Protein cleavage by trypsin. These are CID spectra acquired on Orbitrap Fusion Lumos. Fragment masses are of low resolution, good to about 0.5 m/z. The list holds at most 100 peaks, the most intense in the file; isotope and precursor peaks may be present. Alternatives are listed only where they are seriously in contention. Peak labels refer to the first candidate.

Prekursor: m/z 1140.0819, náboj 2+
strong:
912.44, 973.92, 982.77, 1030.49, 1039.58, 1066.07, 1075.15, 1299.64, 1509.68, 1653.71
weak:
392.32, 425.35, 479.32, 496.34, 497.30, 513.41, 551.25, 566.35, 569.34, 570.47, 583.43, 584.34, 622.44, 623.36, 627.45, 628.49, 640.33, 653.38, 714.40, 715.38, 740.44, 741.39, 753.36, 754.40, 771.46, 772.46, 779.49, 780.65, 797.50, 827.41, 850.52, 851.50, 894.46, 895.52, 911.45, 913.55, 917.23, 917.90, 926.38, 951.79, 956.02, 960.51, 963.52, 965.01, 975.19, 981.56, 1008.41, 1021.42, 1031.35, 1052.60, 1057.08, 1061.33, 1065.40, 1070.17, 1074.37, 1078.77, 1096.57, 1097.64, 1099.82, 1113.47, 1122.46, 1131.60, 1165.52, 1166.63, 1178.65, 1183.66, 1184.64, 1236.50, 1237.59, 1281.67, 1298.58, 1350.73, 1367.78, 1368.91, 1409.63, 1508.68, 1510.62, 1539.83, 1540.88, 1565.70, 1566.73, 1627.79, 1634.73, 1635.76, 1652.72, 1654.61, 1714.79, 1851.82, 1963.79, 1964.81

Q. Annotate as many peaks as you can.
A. 627.45 -> y6 | 714.40 -> y7 +S | 771.46 -> y8 +G | 981.56 -> y10 +PL | 1367.78 -> y14 | 479.32 -> b2 +[TMTpro]-SS | 566.35 -> b3 +S | 653.38 -> b4 +S | 740.44 -> b5 +S | 797.50 -> b6 +G | 912.44 -> b7 +D | 1298.58 -> b11 | 1508.68 -> b13 +PL | 1565.70 -> b14 +G | 1652.72 -> b15 +S | 754.40 -> y8-NH3 | 963.52 -> y10-H2O | 779.49 -> b6-H2O | 894.46 -> b7-H2O | 1165.52 -> b10-H2O | 1634.73 -> b15-H2O | 1635.76 -> b15-NH3 | 1096.57 -> b9 or y11 | 628.49 -> y6 isotope | 741.39 -> b5 isotope | 780.65 -> b6-H2O isotope | 913.55 -> b7 isotope

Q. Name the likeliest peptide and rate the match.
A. {"[TMTpro]-SSSSSGDPSSDPLGSPTLLAL": "99%"}

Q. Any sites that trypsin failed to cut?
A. The peptide contains none.

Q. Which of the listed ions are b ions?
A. b2, b3, b4, b5, b6, b7, b11, b13, b14 and b15.